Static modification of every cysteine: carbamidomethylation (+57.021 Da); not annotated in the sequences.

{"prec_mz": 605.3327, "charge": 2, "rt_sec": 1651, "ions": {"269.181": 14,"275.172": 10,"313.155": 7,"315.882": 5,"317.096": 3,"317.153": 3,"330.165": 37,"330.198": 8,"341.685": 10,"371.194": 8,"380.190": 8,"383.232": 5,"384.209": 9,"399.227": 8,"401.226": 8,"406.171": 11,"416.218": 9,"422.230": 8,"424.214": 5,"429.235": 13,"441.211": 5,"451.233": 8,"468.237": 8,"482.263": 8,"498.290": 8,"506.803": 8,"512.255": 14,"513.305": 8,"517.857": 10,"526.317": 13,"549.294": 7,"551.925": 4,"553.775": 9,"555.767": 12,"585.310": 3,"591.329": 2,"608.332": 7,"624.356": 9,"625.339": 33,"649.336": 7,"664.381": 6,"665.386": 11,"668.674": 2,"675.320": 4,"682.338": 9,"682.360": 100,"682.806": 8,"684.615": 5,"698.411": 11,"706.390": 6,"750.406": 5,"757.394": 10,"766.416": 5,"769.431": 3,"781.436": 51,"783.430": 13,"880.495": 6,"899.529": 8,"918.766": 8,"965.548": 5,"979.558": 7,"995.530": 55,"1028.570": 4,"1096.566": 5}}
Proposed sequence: LTDVVGLAHER
Match confidence: very strong, 99%
Runners-up: none close
Molecular formula: C52H88N16O17; Calculated mass: 1208.6513 Da; Share of listed intensity explained: 48%; Cleavages seen: 8 of 10; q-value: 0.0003; Species: Caulobacter vibrioides
Peak labels:
b3	330.165
y6++	341.685
int. DVVG	371.194
b4	429.235
y4	512.255
y5	625.339
y6	682.360
b7	698.411
b8	769.431
y7	781.436
y8	880.495
y9	995.530
y10	1096.566

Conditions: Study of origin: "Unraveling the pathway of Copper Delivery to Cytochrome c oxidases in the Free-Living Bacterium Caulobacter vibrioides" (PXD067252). Organism: Caulobacter vibrioides NA1000. Sample details: strain: NA1000; material: whole cells. The proteins were cleaved with trypsin. Tandem mass spectra were obtained on timsTOF Pro.